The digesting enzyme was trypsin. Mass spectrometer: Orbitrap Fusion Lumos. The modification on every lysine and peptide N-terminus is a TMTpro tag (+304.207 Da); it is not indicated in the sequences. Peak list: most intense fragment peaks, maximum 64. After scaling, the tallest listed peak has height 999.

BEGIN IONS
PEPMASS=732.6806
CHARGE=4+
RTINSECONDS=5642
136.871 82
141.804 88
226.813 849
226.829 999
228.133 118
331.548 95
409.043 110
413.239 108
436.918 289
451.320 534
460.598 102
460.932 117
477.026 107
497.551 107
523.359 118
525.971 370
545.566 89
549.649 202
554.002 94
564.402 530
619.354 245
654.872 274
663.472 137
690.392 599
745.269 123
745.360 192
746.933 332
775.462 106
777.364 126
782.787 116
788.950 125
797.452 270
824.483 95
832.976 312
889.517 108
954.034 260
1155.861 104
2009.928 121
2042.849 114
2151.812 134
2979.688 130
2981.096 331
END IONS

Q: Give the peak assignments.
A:
- 451.320: y1 +K
- 564.402: y2 +L
- 663.472: y3 +V
- 619.354: b7(2+)
- 654.872: b8(2+) +A
- 690.392: b9(2+) +A
- 746.933: b10(2+) +L
- 797.452: b11(2+) +T
- 832.976: b12(2+) +A
- 889.517: b13(2+) +L
- 954.034: b14(2+) +E
- 788.950: b11-17(2+)

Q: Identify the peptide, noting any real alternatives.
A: AGN[Deamidated]KGAEAALTALEMINVLK - probable, 90%

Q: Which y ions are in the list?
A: y1, y2 and y3.